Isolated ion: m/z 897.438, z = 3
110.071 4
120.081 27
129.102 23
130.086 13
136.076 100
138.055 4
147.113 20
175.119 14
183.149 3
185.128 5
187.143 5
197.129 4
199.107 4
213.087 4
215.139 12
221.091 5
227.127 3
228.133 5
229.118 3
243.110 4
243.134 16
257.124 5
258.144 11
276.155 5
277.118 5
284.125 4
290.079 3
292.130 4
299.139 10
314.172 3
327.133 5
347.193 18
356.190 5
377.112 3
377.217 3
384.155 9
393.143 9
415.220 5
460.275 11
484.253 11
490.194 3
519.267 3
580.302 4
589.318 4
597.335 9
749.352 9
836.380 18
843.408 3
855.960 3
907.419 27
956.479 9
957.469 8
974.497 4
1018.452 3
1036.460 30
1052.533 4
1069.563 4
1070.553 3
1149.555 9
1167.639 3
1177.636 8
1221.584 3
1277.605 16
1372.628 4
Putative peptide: LNQQIFETIYYGALEASC[Carbamidomethyl]ELAEK - 99%
Formula: C120H184N28O40S
Monoisotopic mass: 2689.2945 Da
Precursor neutral mass: 2689.292 Da
Identified fragments: y_1 147.113, y_2 276.155, y_3 347.193, y_4 460.275, y_5 589.318, y_6 749.352, y_7 836.380, y_8 907.419, y_9 1036.460, y_10 1149.555, y_12 1277.605, b_2 228.133, b_3 356.190, b_4 484.253, b_5 597.335, b_8 974.497, y_1-H2O 129.102, y_1-NH3 130.086, y_2-H2O 258.144, y_9-H2O 1018.452, b_5-NH3 580.302, b_8-H2O 956.479, b_8-NH3 957.469, b_9-H2O 1069.563, b_9-NH3 1070.553, int(AL) 185.128, int(TI-CO) 187.143, int(TI-H2O) 197.129, int(TI) 215.139, int(YG) 221.091, int(NQ) 243.110, int(LE) 243.134, int(QQ) 257.124, int(FE) 277.118, int(C[Carbamidomethyl]E) 290.079, int(YGA) 292.130, int(YY-CO) 299.139, int(ALE) 314.172, int(YY) 327.133, int(SC[Carbamidomethyl]E) 377.112, int(YYG) 384.155, int(SC[Carbamidomethyl]EL) 490.194, imm F 120.081, imm Y 136.076

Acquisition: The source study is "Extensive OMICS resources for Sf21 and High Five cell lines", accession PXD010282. Species listed for the study: Spodoptera frugiperda and Trichoplusia ni. Conditions of this sample: strain: Sf21; material: cells; extract: tryptic peptides, high pH reversed-phase prefractionated; method: MaxQuant Andromeda peak list, HCD FTMS. The sample was digested using trypsin. Fragment peaks have been charge-reduced to 1+ wherever their charge could be determined.